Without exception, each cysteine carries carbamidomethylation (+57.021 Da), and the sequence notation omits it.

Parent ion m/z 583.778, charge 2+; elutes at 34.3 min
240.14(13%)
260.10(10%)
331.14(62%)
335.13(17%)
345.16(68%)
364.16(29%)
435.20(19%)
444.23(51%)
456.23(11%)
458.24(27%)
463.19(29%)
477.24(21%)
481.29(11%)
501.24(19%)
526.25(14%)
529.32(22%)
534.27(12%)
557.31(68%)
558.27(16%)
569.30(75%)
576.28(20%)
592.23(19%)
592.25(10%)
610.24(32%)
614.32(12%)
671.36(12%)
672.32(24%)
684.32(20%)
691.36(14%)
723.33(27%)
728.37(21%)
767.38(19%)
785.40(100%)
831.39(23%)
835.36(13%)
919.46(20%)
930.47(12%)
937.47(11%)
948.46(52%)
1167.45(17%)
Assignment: VCALLGGGGYAE
Probability: 0.99
Competing matches: none close
Mods: only the fixed ones
Share of listed intensity explained: 57%
Protein's organism: Caulobacter vibrioides
Neutral mass: 1165.541 Da
Residues the ladder does not order: V1-C2, A11-E12
Marked peaks: 785.40 b9, 345.16 int(CAL), 557.31 b5, 331.14 b3, 948.46 b10, 444.23 b4, 610.24 y7, 723.33 y8, 458.24 int(CALL), 529.32 a5, 728.37 b8, 592.23 y7-H2O, 767.38 b9-H2O, 335.13 int(GGGY), 671.36 b7, 260.10 b2

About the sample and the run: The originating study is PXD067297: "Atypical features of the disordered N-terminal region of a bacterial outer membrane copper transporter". The sample comes from Caulobacter vibrioides NA1000. Experimental condition: strain: NA1000; medium: PYE. The protease used was trypsin. The measurements were made on timsTOF Pro.